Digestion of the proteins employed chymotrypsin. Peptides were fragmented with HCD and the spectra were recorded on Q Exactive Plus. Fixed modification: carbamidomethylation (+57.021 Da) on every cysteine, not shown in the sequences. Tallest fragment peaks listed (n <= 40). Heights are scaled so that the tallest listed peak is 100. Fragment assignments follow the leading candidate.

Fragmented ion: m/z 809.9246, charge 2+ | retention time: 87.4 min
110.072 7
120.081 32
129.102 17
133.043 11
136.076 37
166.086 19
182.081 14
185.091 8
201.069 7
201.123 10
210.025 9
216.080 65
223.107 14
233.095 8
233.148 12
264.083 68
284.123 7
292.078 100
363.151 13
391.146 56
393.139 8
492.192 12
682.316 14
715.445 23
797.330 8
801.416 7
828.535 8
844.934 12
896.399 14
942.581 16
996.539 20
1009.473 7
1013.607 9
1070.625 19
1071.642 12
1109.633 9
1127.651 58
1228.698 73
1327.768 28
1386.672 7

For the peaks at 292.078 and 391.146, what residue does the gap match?
It works out to 99.068, which fits valine (V) (residue mass 99.068).

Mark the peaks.
* 133.043 = a1
* 201.123 = internal VT
* 233.148 = y2
* 264.083 = a2
* 292.078 = b2
* 363.151 = a3
* 391.146 = b3
* 492.192 = b4
* 715.445 = y7
* 801.416 = prec-NH3^2
* 828.535 = y8
* 942.581 = y9
* 1013.607 = y10
* 1070.625 = y11
* 1109.633 = y12-H2O
* 1127.651 = y12
* 1228.698 = y13
* 1327.768 = y14

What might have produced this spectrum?
1) CMVTGGANLGRIGVIT [high, 99%]

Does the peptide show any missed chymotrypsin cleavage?
1 in total, after L9.

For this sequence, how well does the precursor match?
The computed m/z is 809.9238; the error is therefore +1.0 ppm.